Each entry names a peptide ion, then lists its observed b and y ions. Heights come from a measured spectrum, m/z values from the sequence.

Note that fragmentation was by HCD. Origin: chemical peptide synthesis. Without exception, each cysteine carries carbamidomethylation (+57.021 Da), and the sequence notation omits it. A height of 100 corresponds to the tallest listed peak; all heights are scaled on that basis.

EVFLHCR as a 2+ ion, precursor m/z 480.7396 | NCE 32
(175.119, 13) y1
(229.118, 30) b2
(293.150, 21) y4 2+
(335.150, 35) y2
(366.684, 30) y5 2+
(376.187, 7) b3
(416.218, 6) y6 2+
(472.209, 100) y3
(585.293, 61) y4
(732.361, 97) y5
(831.429, 3) y6

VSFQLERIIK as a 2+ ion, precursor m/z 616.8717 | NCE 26
(147.113, 58) y1
(187.108, 15) b2
(260.197, 31) y2
(373.281, 6) y3
(430.735, 47) b7 2+
(450.287, 15) y7 2+
(462.235, 10) b4
(487.277, 21) b8 2+
(523.821, 100) y8 2+
(529.382, 27) y4
(543.819, 3) b9 2+
(567.338, 94) y9 2+
(575.319, 8) b5
(658.425, 41) y5
(704.361, 6) b6
(771.509, 47) y6
(860.462, 25) b7
(899.567, 37) y7
(973.547, 74) b8
(1046.636, 24) y8
(1086.631, 83) b9
(1133.668, 12) y9

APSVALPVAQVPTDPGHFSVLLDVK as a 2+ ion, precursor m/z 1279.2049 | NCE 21
(246.181, 5) y2
(361.208, 4) y3
(426.235, 9) b5
(474.292, 4) y4
(539.319, 44) b6
(587.376, 7) y5
(735.440, 9) b8
(773.477, 4) y7
(806.477, 15) b9
(920.545, 4) y8
(934.536, 15) b10
(1010.049, 36) y19 2+
(1033.604, 73) b11
(1066.591, 10) y20 2+
(1102.110, 5) y21 2+
(1156.618, 52) b23 2+
(1195.160, 21) y23 2+
(1206.152, 19) b24 2+
(1211.678, 100) y11
(1231.704, 5) b13
(1243.686, 6) y24 2+
(1346.731, 61) b14
(1524.806, 64) y14
(1623.874, 10) y15
(1751.933, 7) y16
(1822.970, 10) y17